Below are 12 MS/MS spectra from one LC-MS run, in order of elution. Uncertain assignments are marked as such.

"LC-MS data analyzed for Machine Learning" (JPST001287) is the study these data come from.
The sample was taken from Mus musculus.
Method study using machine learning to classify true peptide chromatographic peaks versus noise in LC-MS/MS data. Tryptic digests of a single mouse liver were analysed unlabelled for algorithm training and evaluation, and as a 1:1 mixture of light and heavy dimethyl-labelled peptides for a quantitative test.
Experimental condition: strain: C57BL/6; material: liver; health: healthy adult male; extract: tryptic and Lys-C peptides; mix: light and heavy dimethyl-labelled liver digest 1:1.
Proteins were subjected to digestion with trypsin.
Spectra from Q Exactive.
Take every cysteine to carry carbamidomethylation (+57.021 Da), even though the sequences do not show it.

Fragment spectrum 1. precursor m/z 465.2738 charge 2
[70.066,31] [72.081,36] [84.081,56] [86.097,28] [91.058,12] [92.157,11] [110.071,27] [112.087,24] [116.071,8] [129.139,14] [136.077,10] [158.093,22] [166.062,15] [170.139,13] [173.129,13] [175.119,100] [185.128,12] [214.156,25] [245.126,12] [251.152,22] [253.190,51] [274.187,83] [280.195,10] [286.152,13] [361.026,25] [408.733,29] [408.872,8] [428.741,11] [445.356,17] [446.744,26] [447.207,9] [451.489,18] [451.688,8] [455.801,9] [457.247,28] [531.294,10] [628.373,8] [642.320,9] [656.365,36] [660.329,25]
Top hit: LK[+28.0313]EQEVR
Match probability: 90%
Peaks accounted for: 72.081 immonium V, 86.097 immonium L/I, 112.087 immonium R-NH3, 158.093 y1-NH3, 175.119 y1, 253.190 b2-NH3, 274.187 y2, 408.733 y6 2+, 531.294 y4, 642.320 y5-H2O, 656.365 b5, 660.329 y5

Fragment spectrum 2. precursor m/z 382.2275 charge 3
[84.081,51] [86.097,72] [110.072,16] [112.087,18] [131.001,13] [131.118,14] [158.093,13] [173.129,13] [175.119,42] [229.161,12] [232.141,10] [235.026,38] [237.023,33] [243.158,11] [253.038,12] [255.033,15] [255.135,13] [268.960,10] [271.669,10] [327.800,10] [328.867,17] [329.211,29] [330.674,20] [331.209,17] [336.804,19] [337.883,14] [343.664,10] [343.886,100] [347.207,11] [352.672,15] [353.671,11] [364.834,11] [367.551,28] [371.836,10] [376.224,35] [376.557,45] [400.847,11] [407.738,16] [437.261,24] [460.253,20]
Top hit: DK[+28.0313]GK[+28.0313]TVEVGR
Match probability: 90%
Peaks accounted for: 112.087 immonium R-NH3, 158.093 y1-NH3, 175.119 y1, 232.141 y2, 243.158 b4 2+, 255.135 b2-NH3, 331.209 y3, 343.886 y9 3+, 376.224 p-H2O 3+, 376.557 p-H2O 3+ isotope, 407.738 b7 2+, 437.261 y8 2+, 460.253 y4

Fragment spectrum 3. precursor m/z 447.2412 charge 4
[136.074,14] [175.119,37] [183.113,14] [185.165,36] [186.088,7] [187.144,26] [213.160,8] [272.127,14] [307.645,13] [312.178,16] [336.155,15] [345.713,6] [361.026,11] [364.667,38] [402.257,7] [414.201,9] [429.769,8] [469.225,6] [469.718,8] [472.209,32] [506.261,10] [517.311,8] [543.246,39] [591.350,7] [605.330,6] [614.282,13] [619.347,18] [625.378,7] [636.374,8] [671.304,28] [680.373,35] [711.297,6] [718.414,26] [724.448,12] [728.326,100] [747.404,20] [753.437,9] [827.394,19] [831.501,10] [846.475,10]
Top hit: LVEK[+28.0313]YGLQVGGAACHR
Match probability: 85%
Peaks accounted for: 136.074 immonium Y, 175.119 y1, 185.165 a2, 186.088 int GGA, 213.160 b2, 272.127 y4 2+, 307.645 y5 2+, 312.178 y2, 336.155 y6 2+, 364.667 y7 2+, 414.201 y8 2+, 469.718 y9-NH3 2+, 472.209 y3, 506.261 int EK[+28.0313]YG, 543.246 y4, 614.282 y5, 671.304 y6, 711.297 y7-NH3, 718.414 b6, 728.326 y7, 827.394 y8, 831.501 b7

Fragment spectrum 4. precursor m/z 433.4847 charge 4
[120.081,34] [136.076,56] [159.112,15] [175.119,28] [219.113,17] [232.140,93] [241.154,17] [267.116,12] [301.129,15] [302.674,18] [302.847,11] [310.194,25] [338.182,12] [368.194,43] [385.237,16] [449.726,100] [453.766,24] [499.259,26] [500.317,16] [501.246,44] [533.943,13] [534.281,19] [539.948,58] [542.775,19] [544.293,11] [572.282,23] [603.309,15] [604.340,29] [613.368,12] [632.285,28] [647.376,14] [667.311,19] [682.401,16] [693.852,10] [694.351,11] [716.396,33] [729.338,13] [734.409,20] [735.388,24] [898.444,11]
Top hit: LTK[+28.0313]EFSVYMTK[+28.0313]DGR
Match probability: 85%
Peaks accounted for: 120.081 immonium F, 136.076 immonium Y, 175.119 y1, 232.140 y2, 302.674 y5 2+, 368.194 y6 2+, 449.726 y7 2+, 499.259 y8 2+, 539.948 y13 3+, 542.775 y9 2+, 604.340 y5, 647.376 b5, 716.396 b6-H2O, 734.409 b6, 735.388 y6, 898.444 y7

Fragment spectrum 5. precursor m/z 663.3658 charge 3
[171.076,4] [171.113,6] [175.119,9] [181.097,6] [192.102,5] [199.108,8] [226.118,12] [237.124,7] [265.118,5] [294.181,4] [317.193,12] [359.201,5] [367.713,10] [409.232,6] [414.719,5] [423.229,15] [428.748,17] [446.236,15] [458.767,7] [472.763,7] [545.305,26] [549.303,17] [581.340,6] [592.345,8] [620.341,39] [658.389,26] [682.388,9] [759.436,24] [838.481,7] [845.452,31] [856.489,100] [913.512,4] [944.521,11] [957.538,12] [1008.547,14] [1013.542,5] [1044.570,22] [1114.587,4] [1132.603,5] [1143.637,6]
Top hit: YTQK[+28.0313]APQVSTPTLVEAAR
Match probability: 85%
Peaks accounted for: 171.113 int TP-CO, 175.119 y1, 181.097 int TP-H2O, 199.108 int TP, 226.118 int PQ, 237.124 a2, 265.118 b2, 317.193 y3, 359.201 b6 2+, 414.719 b7-NH3 2+, 423.229 b7 2+, 428.748 y8 2+, 446.236 y4, 472.763 b8 2+, 545.305 y5, 549.303 b4, 592.345 a5, 620.341 b5, 658.389 y6, 759.436 y7, 838.481 y8-H2O, 845.452 b7, 856.489 y8, 944.521 b8, 957.538 y9, 1013.542 b9-H2O, 1044.570 y10, 1114.587 b10-H2O, 1132.603 b10, 1143.637 y11

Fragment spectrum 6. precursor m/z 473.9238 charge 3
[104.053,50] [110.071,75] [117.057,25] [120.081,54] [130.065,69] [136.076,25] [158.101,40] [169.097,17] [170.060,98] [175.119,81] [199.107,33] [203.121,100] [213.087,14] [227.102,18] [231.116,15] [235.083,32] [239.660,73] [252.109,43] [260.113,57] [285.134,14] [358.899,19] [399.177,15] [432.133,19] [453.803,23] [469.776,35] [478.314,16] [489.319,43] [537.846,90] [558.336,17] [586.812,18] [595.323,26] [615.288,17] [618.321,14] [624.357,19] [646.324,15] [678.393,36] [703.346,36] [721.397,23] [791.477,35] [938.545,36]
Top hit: MVNHFIAEFK[+28.0313]R
Match probability: 90%
Peaks accounted for: 104.053 immonium M, 110.071 immonium H, 120.081 immonium F, 175.119 y1, 203.121 a2, 231.116 b2, 239.660 y3 2+, 252.109 int NH, 285.134 int HF, 399.177 int NHF, 469.776 y7 2+, 478.314 y3, 586.812 y9-NH3 2+, 595.323 y9 2+, 678.393 y5, 791.477 y6, 938.545 y7

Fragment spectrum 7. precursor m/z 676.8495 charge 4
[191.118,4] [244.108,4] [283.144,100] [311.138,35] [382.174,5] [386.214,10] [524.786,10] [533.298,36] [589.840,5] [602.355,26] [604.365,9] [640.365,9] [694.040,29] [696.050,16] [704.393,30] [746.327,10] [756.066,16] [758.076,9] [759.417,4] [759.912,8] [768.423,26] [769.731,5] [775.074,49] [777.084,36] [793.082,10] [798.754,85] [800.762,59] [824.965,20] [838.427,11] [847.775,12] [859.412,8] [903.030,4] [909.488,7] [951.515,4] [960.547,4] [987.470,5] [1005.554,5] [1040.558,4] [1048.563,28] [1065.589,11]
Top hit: YFAGWCDK[+28.0313]IQGATIPINQARPNR
Match probability: 90%
Peaks accounted for: 244.108 int GW, 283.144 a2, 311.138 b2, 382.174 b3, 386.214 y3, 524.786 y9-NH3 2+, 533.298 y9 2+, 589.840 y10 2+, 602.355 y16 3+, 640.365 y11 2+, 694.040 y18 3+, 704.393 y13 2+, 756.066 y19 3+, 759.417 y14-H2O 2+, 759.912 y14-NH3 2+, 768.423 y14 2+, 775.074 y20 3+, 798.754 y21 3+, 824.965 y15 2+, 838.427 y7-NH3, 847.775 y22 3+, 903.030 y16 2+, 951.515 y8-NH3, 960.547 y17 2+, 1040.558 y18 2+, 1048.563 y9-NH3, 1065.589 y9

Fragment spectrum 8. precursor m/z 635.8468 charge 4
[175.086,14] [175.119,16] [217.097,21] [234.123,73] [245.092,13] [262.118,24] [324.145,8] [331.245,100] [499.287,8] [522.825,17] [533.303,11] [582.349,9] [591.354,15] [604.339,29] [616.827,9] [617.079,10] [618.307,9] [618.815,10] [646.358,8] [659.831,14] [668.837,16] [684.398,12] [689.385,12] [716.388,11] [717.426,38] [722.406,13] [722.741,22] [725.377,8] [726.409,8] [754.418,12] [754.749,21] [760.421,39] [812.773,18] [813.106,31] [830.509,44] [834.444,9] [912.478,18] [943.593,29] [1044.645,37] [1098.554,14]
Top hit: NFNVEK[+28.0313]INGEWHTIILASDK[+28.0313]R
Match probability: 80%
Peaks accounted for: 175.119 y1, 234.123 a2, 245.092 b2-NH3, 262.118 b2, 324.145 int WH, 331.245 y2, 499.287 int NVEK[+28.0313], 522.825 y9 2+, 533.303 y4, 582.349 y10-H2O 2+, 591.354 y10 2+, 604.339 y5, 684.398 y11 2+, 689.385 y17 3+, 717.426 y6, 722.406 y18 3+, 722.741 y18 3+ isotope, 760.421 y19 3+, 830.509 y7, 834.444 y14 2+, 912.478 b15 2+, 943.593 y8, 1044.645 y9

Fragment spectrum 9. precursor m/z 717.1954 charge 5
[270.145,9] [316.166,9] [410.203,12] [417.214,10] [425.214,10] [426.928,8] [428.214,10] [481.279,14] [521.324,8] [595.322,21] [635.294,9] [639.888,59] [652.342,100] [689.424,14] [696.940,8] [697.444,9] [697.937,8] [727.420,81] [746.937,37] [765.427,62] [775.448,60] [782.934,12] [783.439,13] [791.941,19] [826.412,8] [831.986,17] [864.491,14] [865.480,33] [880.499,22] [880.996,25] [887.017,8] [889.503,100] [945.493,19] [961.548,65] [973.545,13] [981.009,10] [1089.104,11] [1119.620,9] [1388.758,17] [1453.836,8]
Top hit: K[+28.0313]K[+28.0313]RPIHLSFDVDGLDPAFTPATGTPVLGGLSYR
Match probability: 25%
Lower-ranked matches: [+28.0313]-KK[+28.0313]RPIHLSFDVDGLDPAFTPATGTPVLGGLSYR - 5%
Localization is not certain.
Peaks accounted for for the first candidate: 270.145 int TPA, 316.166 int PAF, 417.214 int PAFT, 425.214 y3, 426.928 b10 3+, 428.214 int PATGT, 481.279 y9 2+, 595.322 y5, 639.888 b10 2+, 652.342 y6, 689.424 b11 2+, 746.937 b12 2+, 765.427 y7, 775.448 b13 2+, 831.986 b14 2+, 864.491 y8, 880.499 b15-H2O 2+, 880.996 b15-NH3 2+, 889.503 b15 2+, 961.548 y9, 973.545 b17 2+, 1119.620 y11, 1388.758 y14

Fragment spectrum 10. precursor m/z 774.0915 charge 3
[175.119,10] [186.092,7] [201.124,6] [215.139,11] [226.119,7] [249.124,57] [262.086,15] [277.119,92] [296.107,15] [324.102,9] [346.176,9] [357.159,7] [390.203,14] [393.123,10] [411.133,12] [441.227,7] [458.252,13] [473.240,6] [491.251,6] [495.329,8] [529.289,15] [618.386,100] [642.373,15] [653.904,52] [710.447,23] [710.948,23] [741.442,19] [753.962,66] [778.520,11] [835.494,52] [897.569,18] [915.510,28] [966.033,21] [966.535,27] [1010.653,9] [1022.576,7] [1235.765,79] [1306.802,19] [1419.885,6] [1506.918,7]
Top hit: FELTCYSLAPQIK[+28.0313]VIAPWR
Match probability: 90%
Peaks accounted for: 175.119 y1, 201.124 int SL, 215.139 int LT, 226.119 int PQ, 249.124 a2, 262.086 int TC, 277.119 b2, 296.107 int CY-CO, 324.102 int CY, 390.203 b3, 393.123 int CYS-H2O, 411.133 int CYS, 441.227 y3-NH3, 458.252 y3, 473.240 b4-H2O, 491.251 b4, 495.329 int PQIK[+28.0313], 529.289 y4, 618.386 y10 2+, 642.373 y5, 653.904 y11 2+, 710.447 y12 2+, 710.948 y12 2+ isotope, 741.442 y6, 753.962 y13 2+, 835.494 y14 2+, 897.569 y7, 915.510 y15 2+, 966.033 y16 2+, 966.535 y16 2+ isotope, 1010.653 y8, 1022.576 y17 2+, 1235.765 y10, 1306.802 y11, 1419.885 y12, 1506.918 y13

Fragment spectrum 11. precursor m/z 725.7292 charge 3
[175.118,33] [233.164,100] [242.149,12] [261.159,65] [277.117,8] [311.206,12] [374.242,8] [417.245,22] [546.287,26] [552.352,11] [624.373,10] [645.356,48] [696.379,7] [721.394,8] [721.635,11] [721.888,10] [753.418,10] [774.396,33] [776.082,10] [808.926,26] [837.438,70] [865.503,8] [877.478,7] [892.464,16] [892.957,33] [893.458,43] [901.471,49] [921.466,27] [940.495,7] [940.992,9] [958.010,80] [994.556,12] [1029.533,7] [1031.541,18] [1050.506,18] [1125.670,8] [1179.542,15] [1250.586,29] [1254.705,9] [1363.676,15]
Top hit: LFLQGPK[+28.0313]IAEEFEVELER
Match probability: 85%
Peaks accounted for: 175.118 y1, 233.164 a2, 242.149 int LQ, 261.159 b2, 277.117 int EF, 311.206 int GPK[+28.0313], 374.242 b3, 417.245 y3, 546.287 y4, 645.356 y5, 774.396 y6, 808.926 y13 2+, 837.438 y14 2+, 892.464 y15-H2O 2+, 892.957 y15-NH3 2+, 893.458 y15-NH3 2+ isotope, 901.471 y15 2+, 921.466 y7, 958.010 y16 2+, 1031.541 y17 2+, 1050.506 y8, 1125.670 b10, 1179.542 y9, 1250.586 y10, 1254.705 b11, 1363.676 y11

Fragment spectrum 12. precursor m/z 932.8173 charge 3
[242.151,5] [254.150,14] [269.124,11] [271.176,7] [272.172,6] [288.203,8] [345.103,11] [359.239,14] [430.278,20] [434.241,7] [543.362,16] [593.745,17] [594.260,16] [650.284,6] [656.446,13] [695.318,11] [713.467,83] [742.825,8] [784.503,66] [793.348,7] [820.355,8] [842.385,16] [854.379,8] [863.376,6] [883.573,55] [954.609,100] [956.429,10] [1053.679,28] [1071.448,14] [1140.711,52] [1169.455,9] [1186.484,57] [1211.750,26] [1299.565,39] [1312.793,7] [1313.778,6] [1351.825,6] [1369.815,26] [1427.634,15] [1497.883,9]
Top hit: NK[+28.0313]YCTFNDDIQGTASVAVAGLLAALR
Match probability: 90%
Peaks accounted for: 242.151 int IQ, 254.150 b2-NH3, 271.176 b2, 288.203 y2, 345.103 int NDD, 359.239 y3, 430.278 y4, 434.241 b3, 543.362 y5, 593.745 b9 2+, 650.284 b10 2+, 656.446 y6, 695.318 b5, 713.467 y7, 742.825 b12 2+, 784.503 y8, 793.348 b13 2+, 820.355 b14-NH3 2+, 842.385 b6, 863.376 b15-H2O 2+, 883.573 y9, 954.609 y10, 956.429 b7, 1053.679 y11, 1071.448 b8, 1140.711 y12, 1169.455 b9-NH3, 1186.484 b9, 1211.750 y13, 1299.565 b10, 1312.793 y14, 1369.815 y15, 1427.634 b11, 1497.883 y16